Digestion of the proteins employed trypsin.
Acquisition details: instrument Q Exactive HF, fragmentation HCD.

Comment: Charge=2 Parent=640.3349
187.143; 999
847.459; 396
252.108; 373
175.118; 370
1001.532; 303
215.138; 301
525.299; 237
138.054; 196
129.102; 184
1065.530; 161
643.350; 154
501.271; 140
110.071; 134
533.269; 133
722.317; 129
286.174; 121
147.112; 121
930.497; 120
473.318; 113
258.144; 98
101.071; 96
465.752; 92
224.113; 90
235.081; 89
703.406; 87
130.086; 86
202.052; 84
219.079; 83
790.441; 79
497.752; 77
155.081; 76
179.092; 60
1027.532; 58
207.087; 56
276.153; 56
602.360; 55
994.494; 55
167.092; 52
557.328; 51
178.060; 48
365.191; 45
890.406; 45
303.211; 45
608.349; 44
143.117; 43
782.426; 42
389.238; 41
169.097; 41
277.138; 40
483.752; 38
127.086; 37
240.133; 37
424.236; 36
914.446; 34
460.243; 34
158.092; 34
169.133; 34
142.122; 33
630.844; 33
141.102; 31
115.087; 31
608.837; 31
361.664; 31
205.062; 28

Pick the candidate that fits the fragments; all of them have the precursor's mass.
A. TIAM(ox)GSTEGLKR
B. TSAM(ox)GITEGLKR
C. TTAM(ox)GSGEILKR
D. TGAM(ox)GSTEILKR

The peptide is TIAM(ox)GSTEGLKR (A). Matched b and y fragment ions: 14 for A, 5 for B, 2 for C and 2 for D.

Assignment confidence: high
Explained peaks:
158.09 y1-17
175.12 y1
187.14 a2
205.06 M(ox)G internal
215.14 b2
219.08 AM(ox) internal
286.17 b3
303.21 y2
424.24 y8^2+
465.75 y9-64^2+
473.32 y4
497.75 y9^2+
501.27 y10-64^2+
533.27 y10^2+
602.36 y5
703.41 y6
790.44 y7
847.46 y8
930.50 y9-64
994.49 y9
1001.53 y10-64
1065.53 y10